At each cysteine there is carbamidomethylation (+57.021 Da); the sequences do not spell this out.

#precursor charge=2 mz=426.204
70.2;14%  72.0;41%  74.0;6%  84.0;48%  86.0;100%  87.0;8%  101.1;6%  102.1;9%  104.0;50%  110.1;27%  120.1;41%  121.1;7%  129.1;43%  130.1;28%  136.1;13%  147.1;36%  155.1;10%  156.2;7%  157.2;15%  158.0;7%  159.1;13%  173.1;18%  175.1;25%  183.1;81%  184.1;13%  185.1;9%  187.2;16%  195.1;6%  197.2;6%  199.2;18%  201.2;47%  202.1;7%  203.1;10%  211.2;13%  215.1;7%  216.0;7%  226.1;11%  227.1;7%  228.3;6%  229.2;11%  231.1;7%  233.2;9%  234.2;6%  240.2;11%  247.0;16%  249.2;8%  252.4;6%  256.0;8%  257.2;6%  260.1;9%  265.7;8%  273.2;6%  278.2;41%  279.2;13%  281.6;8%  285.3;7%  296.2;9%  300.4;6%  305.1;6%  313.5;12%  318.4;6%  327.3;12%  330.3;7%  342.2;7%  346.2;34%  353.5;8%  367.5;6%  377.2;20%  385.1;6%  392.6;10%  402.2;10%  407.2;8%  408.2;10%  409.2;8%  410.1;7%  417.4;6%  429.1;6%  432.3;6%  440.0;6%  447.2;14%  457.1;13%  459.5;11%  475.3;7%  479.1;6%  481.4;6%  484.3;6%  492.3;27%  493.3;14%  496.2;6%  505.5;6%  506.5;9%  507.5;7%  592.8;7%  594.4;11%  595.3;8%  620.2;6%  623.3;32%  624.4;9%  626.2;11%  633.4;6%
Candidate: EVMDVMK (confidence 0.95)
Modifications: none
Backbone bonds with an ion: 5 of 6
From protein: Myosin-B/C (O00936)
Location: 618-624
Taxon: Toxoplasma gondii
Measured neutral mass: 850.393 Da
Stretches of unproven order: E1-V2
Annotation: 72.0 Imm-V, 102.1 a1, 104.0 Imm-M, 129.1 y1-H2O, 147.1 y1, 201.2 a2, 211.2 b2-H2O, 229.2 b2, 278.2 y2, 342.2 b3-H2O, 377.2 y3, 492.3 y4, 623.3 y5, 624.4 y5 isotope

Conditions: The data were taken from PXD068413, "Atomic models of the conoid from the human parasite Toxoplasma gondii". Biological source: Toxoplasma gondii. Proteins were digested with trypsin. The data come from Orbitrap Eclipse. The fragment scans are low resolution (about ±0.5 m/z).